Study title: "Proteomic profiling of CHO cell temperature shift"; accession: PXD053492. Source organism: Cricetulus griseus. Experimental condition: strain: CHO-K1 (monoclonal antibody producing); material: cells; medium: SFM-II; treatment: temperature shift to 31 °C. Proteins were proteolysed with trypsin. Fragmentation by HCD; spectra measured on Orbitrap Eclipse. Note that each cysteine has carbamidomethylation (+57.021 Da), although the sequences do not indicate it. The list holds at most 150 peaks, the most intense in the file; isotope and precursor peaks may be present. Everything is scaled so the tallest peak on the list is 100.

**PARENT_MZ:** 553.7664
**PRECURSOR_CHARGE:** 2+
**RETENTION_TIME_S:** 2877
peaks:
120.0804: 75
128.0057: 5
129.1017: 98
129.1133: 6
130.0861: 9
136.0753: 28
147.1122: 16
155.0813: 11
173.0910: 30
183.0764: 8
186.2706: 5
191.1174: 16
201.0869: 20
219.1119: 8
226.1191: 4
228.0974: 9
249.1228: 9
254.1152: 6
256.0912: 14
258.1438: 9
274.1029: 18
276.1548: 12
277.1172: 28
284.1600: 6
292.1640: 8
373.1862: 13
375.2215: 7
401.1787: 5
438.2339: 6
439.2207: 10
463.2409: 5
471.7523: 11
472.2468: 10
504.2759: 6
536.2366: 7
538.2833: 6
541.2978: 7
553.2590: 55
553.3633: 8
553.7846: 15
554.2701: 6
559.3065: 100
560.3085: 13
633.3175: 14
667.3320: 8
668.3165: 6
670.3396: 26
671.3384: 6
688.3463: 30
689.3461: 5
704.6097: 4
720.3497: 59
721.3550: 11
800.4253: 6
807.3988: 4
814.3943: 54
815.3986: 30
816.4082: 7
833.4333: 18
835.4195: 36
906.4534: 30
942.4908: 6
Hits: {"EAAFEPSVEK": "90%"}
Chemical formula: C49H75N11O18
Precursor error: -9.8 ppm
Intensity explained: 55%
Backbone bonds with an ion: 7 of 9
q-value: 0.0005
From protein: Growth hormone-inducible transmembrane protein (Ghitm, G3HLR4)
Residues: 64-73
Organism: Cricetulus griseus
Observed mass: 1105.518 Da
Annotated peaks:
120.0804 F immonium
129.1017 y1-H2O
130.0861 y1-NH3
147.1122 y1
173.0910 a2
183.0764 b2-H2O
191.1174 int. AF-CO
201.0869 b2
219.1119 int. AF
249.1228 int. FE-CO
254.1152 b3-H2O
258.1438 y2-H2O
276.1548 y2
277.1172 int. FE
284.1600 int. PSV
375.2215 y3
401.1787 b4-H2O
541.2978 y5-H2O
559.3065 y5
560.3085 y5 iso1
670.3396 y6-H2O
671.3384 y6-H2O iso1
688.3463 y6
689.3461 y6 iso1
835.4195 y7
906.4534 y8
Looks chimeric with: YKFEVYEK/2 at m/z 553.28, with b2 292.1640, y4 538.2833, y5 667.3320, y6 814.3943, y7 942.4908